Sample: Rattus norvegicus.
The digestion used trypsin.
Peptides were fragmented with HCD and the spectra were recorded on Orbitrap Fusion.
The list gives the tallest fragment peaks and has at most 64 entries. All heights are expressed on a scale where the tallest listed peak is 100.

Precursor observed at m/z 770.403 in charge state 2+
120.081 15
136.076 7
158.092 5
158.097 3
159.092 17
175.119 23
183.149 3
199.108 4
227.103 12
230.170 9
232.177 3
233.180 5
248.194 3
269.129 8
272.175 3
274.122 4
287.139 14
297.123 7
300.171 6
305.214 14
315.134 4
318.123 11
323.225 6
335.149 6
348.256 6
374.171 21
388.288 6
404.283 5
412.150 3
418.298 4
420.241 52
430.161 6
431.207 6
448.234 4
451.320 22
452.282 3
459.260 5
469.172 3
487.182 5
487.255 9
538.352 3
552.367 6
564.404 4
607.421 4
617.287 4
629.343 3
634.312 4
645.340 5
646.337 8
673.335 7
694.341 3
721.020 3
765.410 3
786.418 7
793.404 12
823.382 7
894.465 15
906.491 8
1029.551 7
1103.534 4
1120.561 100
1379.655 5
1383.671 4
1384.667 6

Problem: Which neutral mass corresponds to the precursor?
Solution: A neutral mass of 1538.791 Da follows from (m/z − 1.00728) × 2.

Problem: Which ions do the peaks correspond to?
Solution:
120.081,Imm-F
158.092,y1-NH3
159.092,Imm-W
175.119,y1
199.108,int. PE-CO
227.103,int. PE
272.175,int. LW-CO
274.122,int. LC[Carbamidomethyl]
300.171,int. LW
305.214,tag ion
318.123,y2-NH3
335.149,y2
374.171,int. PEF
420.241,b1
431.207,y3-NH3
448.234,y3
487.255,int. PEFL
617.287,y4-NH3
634.312,y4
646.337,b3
673.335,int. PEFLW
765.410,a4
786.418,int. PEFLWL
793.404,b4
894.465,y6
906.491,b5
1103.534,y8-NH3
1120.561,y8

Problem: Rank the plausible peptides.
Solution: [TMTpro]-DPEFLWLC[Carbamidomethyl]R 99%